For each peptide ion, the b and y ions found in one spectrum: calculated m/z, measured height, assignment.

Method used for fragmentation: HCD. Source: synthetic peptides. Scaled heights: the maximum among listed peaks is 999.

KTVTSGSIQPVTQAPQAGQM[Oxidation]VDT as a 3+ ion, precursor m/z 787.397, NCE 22
#1 120.066;149 "y1"
#2 235.092;341 "y2"
#3 329.218;35 "b3"
#4 334.161;67 "y3"
#5 430.266;36 "b4"
#6 451.751;264 "b9^2"
#7 481.196;79 "y4"
#8 500.277;203 "b10^2"
#9 517.298;27 "b5"
#10 549.811;243 "b11^2"
#11 600.335;175 "b12^2"
#12 661.352;93 "b7"
#13 664.364;214 "b13^2"
#14 666.276;68 "y6"
#15 699.883;999 "b14^2"
#16 737.313;106 "y7"
#17 774.436;248 "b8"
#18 812.439;60 "b16^2"
#19 847.957;100 "b17^2"
#20 876.468;33 "b18^2"
#21 902.494;949 "b9"
#22 940.497;93 "b19^2"
#23 962.425;673 "y9"
#24 1014.015;282 "b20^2"
#25 1033.462;159 "y10"
#26 1063.549;179 "b21^2"
#27 1098.615;174 "b11"
#28 1121.063;132 "b22^2"
#29 1161.521;42 "y11"
#30 1199.663;52 "b12"
#31 1262.568;66 "y12"
#32 1398.759;110 "b14"
#33 1458.689;51 "y14"

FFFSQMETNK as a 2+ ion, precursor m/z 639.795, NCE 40
#1 147.113;505 "y1"
#2 261.156;719 "y2"
#3 295.144;999 "b2"
#4 362.203;973 "y3"
#5 491.246;461 "y4"
#6 622.286;614 "y5"
#7 750.345;141 "y6"
#8 837.377;629 "y7"
#9 984.445;506 "y8"
#10 1131.514;34 "y9"

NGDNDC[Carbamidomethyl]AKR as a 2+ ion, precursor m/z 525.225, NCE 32
#1 172.072;352 "b2"
#2 175.119;575 "y1"
#3 267.644;62 "y4^2"
#4 287.099;198 "b3"
#5 303.214;120 "y2"
#6 325.158;40 "y5^2"
#7 374.251;143 "y3"
#8 382.179;451 "y6^2"
#9 401.142;32 "b4"
#10 439.693;255 "y7^2"
#11 468.204;999 "y8^2"
#12 534.282;476 "y4"
#13 649.309;346 "y5"
#14 763.352;614 "y6"
#15 878.378;384 "y7"
#16 935.400;267 "y8"

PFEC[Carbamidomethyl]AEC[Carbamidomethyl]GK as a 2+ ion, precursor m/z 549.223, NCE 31
#1 147.113;326 "y1"
#2 204.134;213 "y2"
#3 245.128;454 "b2"
#4 364.165;357 "y3"
#5 374.171;206 "b3"
#6 493.208;132 "y4"
#7 500.697;98 "y8^2"
#8 534.202;52 "b4"
#9 564.245;200 "y5"
#10 724.275;509 "y6"
#11 734.281;50 "b6"
#12 853.318;999 "y7"
#13 1000.386;768 "y8"

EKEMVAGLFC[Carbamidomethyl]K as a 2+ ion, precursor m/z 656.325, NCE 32
#1 147.113;137 "y1"
#2 258.145;195 "b2"
#3 307.143;627 "y2"
#4 387.187;361 "b3"
#5 454.212;501 "y3"
#6 518.228;75 "b4"
#7 567.296;115 "y4"
#8 591.804;171 "y10^2"
#9 617.296;57 "b5"
#10 624.317;551 "y5"
#11 688.333;30 "b6"
#12 695.354;999 "y6"
#13 745.355;13 "b7"
#14 794.423;484 "y7"
#15 858.439;31 "b8"
#16 925.463;478 "y8"
#17 1005.507;21 "b9"
#18 1054.506;548 "y9"
#19 1165.538;11 "b10"

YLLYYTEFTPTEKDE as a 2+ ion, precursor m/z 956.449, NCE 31
#1 148.060;7 "y1"
#2 263.087;15 "y2"
#3 277.155;999 "b2"
#4 390.239;359 "b3"
#5 391.182;146 "y3"
#6 520.225;64 "y4"
#7 553.302;56 "b4"
#8 621.273;26 "y5"
#9 716.365;14 "b5"
#10 718.325;691 "y6"
#11 819.373;224 "y7"
#12 946.456;7 "b7"
#13 966.441;117 "y8"
#14 1095.484;79 "y9"
#15 1196.532;232 "y10"
#16 1359.595;249 "y11"
#17 1392.672;7 "b11"
#18 1522.658;163 "y12"
#19 1635.742;81 "y13"